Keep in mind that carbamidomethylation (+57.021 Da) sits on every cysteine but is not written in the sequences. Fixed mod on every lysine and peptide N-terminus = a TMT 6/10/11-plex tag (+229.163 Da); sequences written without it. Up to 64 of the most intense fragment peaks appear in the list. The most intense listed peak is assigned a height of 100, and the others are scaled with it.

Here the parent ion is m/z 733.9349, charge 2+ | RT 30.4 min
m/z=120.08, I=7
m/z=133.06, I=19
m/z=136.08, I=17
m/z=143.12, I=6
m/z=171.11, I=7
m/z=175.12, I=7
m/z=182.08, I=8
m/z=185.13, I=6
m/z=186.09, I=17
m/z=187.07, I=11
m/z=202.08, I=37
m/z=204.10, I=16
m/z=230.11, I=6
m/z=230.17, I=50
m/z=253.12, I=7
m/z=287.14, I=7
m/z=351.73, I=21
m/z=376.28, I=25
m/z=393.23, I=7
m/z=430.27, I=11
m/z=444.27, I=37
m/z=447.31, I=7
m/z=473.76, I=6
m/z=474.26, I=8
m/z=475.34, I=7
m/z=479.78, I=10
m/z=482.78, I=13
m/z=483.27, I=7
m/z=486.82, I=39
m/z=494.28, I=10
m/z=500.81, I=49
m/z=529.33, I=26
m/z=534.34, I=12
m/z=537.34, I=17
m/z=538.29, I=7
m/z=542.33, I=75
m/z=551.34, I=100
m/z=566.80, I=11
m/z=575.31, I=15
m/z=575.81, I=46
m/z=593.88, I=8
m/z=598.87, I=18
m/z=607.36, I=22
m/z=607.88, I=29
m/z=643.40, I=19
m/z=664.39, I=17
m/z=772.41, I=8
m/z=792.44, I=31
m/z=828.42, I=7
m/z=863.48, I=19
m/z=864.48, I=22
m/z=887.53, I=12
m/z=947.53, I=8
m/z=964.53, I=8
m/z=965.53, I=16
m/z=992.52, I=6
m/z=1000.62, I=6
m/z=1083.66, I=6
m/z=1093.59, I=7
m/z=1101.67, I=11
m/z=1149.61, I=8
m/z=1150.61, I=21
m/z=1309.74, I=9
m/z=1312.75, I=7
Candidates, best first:
* LATAYQDVK, probability 50%
Fragment ions:
| m/z | ion |
|---|---|
| 376.28 | y1 |
| 475.34 | y2 |
| 992.52 | b7 |
| 863.48 | y5-H2O |
| 964.53 | a7 |
| 136.08 | immonium Y |
| 230.17 | intact tag |

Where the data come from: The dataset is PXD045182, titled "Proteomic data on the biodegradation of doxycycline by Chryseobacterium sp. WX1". Species of origin: Chryseobacterium sp. P567. Sample details: strain: WX1; material: cells; time: 24 h; medium: doxycycline degradation medium. Proteins were digested with trypsin. Spectra were acquired by HCD fragmentation; the instrument was Orbitrap Exploris 480.